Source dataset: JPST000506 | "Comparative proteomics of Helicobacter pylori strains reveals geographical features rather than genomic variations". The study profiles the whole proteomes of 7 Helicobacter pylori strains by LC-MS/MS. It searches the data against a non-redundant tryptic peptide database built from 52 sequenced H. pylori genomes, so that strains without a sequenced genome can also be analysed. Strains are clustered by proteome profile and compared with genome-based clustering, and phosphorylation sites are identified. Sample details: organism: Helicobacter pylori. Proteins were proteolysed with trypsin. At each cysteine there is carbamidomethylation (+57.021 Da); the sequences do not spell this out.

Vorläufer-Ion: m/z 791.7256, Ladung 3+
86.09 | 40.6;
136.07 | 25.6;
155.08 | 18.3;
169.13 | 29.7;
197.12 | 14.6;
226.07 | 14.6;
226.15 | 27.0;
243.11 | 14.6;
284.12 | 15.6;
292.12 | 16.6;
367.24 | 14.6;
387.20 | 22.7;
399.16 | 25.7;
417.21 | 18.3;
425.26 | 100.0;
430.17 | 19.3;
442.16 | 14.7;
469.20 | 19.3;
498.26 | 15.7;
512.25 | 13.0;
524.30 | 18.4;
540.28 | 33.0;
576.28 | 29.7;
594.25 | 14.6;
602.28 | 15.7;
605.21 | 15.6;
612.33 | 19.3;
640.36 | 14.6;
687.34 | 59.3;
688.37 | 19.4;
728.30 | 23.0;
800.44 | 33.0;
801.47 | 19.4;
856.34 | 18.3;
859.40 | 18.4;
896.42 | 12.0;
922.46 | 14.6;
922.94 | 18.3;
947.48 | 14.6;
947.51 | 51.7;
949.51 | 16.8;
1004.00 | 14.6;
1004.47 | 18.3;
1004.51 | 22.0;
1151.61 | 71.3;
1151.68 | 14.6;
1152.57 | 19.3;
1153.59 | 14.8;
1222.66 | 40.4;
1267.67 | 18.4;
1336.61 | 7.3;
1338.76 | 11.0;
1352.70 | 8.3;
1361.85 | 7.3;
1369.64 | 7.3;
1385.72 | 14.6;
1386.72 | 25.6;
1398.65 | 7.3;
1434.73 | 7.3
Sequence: LGPVYTDQNYAGFFIFDHLR (99%)
Modifications: none | Chemical formula: C113H157N27O30 | Calculated monoisotopic mass: 2372.1590 Da | Cleavages seen: 10 of 19 | Residues whose order the peaks leave open: L1-V4, T6-N9, G12-F13, H18-R20
Ions assigned:
- 86.09: L/I immonium
- 136.07: Y immonium
- 367.24: b4
- 425.26: y3
- 540.28: y4
- 576.28: int. PVYTD
- 687.34: y5
- 800.44: y6
- 922.46: y15²⁺
- 947.51: y7
- 1004.00: y16²⁺
- 1004.51: y16²⁺ 13C
- 1151.61: y9
- 1222.66: y10
- 1385.72: y11